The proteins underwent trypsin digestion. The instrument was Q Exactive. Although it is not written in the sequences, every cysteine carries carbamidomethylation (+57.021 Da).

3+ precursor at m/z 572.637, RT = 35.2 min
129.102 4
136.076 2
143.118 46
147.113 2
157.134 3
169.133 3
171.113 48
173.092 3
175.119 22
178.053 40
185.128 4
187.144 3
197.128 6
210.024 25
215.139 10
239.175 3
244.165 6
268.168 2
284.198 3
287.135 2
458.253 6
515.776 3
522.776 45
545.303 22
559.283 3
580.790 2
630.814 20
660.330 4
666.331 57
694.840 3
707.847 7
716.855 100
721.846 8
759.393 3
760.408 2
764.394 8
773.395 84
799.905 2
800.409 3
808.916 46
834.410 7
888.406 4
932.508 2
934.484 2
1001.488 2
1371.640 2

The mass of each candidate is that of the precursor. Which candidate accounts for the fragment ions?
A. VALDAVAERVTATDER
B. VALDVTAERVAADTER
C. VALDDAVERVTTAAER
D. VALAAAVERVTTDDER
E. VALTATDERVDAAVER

E: VALTATDERVDAAVER. Matches among the b and y ions: 6 for A, 7 for B, 6 for C, 6 for D and 13 for E.

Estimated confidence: almost certain
Ion assignments: 143.12 = a2 | 157.13 = internal-AL-CO | 171.11 = b2 | 173.09 = internal-TA | 175.12 = y1 | 185.13 = internal-AL | 187.14 = internal-LT-CO | 197.13 = internal-LT-H2O | 215.14 = internal-LT | 284.20 = b3 | 287.14 = y2-NH3 | 458.25 = y8++ | 522.78 = y9++ | 545.30 = y5 | 630.81 = y11++ | 660.33 = y6 | 666.33 = y12++ | 707.85 = y13-H2O++ | 716.86 = y13++ | 759.39 = y7 | 764.39 = y14-H2O++ | 773.40 = y14++ | 799.91 = y15-H2O++ | 800.41 = y15-NH3++ | 808.92 = y15++